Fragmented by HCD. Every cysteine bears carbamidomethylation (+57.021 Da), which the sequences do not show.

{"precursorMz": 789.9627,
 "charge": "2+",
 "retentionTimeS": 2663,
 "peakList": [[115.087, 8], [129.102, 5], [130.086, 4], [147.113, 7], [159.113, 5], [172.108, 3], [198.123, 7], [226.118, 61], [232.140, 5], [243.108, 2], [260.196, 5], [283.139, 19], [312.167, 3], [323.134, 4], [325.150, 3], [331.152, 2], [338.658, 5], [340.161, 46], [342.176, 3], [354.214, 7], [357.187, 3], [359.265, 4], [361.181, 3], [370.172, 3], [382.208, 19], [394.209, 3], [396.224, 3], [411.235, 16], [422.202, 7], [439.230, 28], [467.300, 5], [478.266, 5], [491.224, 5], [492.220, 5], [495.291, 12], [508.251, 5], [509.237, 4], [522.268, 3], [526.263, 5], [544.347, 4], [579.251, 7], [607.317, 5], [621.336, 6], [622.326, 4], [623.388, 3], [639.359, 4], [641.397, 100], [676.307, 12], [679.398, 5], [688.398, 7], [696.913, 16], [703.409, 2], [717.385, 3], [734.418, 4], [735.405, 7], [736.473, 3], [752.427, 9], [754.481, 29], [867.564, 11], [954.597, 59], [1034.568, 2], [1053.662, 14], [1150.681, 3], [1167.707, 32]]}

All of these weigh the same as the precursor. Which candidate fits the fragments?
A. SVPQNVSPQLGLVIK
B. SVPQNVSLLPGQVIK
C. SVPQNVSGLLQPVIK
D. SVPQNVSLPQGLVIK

Result: B, SVPQNVSLLPGQVIK.

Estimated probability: 99%
Fragment assignments:
| m/z | ion |
|---|---|
| 641.40 | y6 |
| 226.12 | PQ internal |
| 954.60 | y9 |
| 340.16 | PQN internal |
| 1167.71 | y11 |
| 754.48 | y7 |
| 439.23 | VPQN internal |
| 283.14 | PGQ internal |
| 382.21 | PGQV internal |
| 696.91 | y13++ |
| 1053.66 | y10 |
| 495.29 | PGQVI internal |
| 867.56 | y8 |
| 688.40 | y13-NH3++ |
| 198.12 | PQ-CO internal |
| 147.11 | y1 |
| 159.11 | a2 |
| 260.20 | y2 |
| 607.32 | b6-H2O |
| 526.26 | b5 |
| 508.25 | b5-H2O |
| 129.10 | y1-H2O |
| 544.35 | y5 |
| 130.09 | y1-NH3 |
| 509.24 | b5-NH3 |
| 359.27 | y3 |
| 396.22 | LPGQ internal |
| 342.18 | QNV internal |
| 1150.68 | y11-NH3 |
| 394.21 | b4-H2O |
| 243.11 | QN internal |